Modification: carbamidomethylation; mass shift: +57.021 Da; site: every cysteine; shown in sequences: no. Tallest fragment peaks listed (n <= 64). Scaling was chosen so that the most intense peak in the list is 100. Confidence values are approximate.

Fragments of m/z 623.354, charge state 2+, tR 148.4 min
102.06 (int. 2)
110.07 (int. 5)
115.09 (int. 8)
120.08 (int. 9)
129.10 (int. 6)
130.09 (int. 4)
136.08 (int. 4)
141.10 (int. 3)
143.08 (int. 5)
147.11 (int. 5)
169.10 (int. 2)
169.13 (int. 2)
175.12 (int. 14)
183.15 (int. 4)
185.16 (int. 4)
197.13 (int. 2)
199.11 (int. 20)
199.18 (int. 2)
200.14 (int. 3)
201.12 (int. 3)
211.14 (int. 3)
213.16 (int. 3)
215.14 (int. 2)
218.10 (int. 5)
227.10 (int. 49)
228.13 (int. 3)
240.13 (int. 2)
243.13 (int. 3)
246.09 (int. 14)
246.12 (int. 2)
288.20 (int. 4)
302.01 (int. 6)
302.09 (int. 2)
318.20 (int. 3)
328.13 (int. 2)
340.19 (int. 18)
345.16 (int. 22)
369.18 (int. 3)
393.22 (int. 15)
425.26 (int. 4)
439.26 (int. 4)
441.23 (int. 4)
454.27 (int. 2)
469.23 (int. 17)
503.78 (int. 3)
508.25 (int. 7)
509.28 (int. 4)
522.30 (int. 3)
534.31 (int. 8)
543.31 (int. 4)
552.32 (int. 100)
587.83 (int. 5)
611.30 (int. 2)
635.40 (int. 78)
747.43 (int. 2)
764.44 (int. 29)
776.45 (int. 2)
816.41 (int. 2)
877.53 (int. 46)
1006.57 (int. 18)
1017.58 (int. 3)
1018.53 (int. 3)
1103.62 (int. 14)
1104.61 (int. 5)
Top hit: AAPELEPLHLR (prob. 99%)
Matched intensity: 75%
Cleavages seen: 9 of 10
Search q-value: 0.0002
Source protein: Titin (TTN, Q8WZ42)
Protein positions: 1673-1683
Taxon: Homo sapiens
Neutral mass: 1244.693 Da
Peptide ends: one end was not made by the enzyme
Order taken from the database: P7-L8
Peak annotations: {"552.32": "y(9)²⁺", "635.40": "y(5)", "227.10": "int(PE)", "877.53": "y(7)", "764.44": "y(6)", "199.11": "int(PE-CO)", "1006.57": "y(8)", "340.19": "int(PEL)", "469.23": "int(PELE)", "1103.62": "y(9)", "175.12": "y(1)", "115.09": "a(2)", "587.83": "y(10)²⁺", "143.08": "b(2)", "110.07": "imm H", "288.20": "y(2)", "183.15": "int(PL-CO)", "543.31": "y(9)-H2O²⁺", "425.26": "y(3)", "439.26": "y(7)²⁺", "503.78": "y(8)²⁺", "318.20": "y(5)²⁺", "141.10": "int(AP-CO)", "211.14": "int(PL)", "243.13": "int(EL)", "369.18": "b(4)", "611.30": "b(6)", "215.14": "int(EL-CO)", "747.43": "y(6)-NH3", "240.13": "b(3)", "169.10": "int(AP)", "102.06": "imm E"}

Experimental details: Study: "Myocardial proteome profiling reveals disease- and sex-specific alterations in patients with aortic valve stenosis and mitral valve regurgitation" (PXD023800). Sample organism: Homo sapiens. Sample conditions: run type: pooled QC; method: Q Exactive HF-X, label-free data-dependent acquisition, unfractionated. Digestion protease: trypsin. The fragments were produced by HCD.